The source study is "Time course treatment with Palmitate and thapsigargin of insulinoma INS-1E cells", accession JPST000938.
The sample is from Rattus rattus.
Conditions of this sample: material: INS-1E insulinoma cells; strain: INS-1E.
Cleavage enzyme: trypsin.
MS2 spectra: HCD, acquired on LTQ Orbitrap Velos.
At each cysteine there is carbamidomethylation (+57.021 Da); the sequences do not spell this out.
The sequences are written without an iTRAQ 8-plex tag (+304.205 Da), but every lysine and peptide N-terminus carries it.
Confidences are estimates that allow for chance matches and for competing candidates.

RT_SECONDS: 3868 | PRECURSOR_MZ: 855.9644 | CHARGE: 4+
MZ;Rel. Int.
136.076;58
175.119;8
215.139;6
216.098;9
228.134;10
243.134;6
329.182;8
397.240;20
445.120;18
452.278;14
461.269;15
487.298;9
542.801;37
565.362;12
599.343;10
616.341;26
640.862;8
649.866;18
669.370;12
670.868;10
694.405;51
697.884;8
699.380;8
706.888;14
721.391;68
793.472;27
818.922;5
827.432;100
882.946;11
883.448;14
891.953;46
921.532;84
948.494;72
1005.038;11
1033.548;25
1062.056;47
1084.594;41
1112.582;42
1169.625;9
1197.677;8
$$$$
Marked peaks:
175.12,y1
487.30,y4
616.34,y5
670.87,y12^2+
721.39,y13^2+
827.43,y15^2+
891.95,y16^2+
948.49,y17^2+
1005.04,y18^2+
1033.55,y19^2+
1062.06,y20^2+
1112.58,y21^2+
452.28,b1
565.36,b2
694.41,b3
793.47,b4
921.53,b5
1084.59,b6
1197.68,b7
1169.63,y10-17
818.92,y15-17^2+
882.95,y16-18^2+
215.14,internal-LT
216.10,internal-TGG
228.13,internal-VQ
243.13,internal-LE
329.18,internal-LTGG
136.08,Imm-Y
883.45,y16-18^2+ iso1
Peptide call: FLEVQYLTGGLIEPDTPGRVSLDEALQR [0.99]
Modified residues: only the fixed ones
Elemental formula: C146[13C]7H246N39[15N]O48
Error: +1.2 ppm
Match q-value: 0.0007
Protein: Plectin (Plec, P30427)
Protein positions: 4527-4554
Observed mass: 3419.828 Da
Residues the ladder does not order: P14-D15, P17-D23, A25-Q27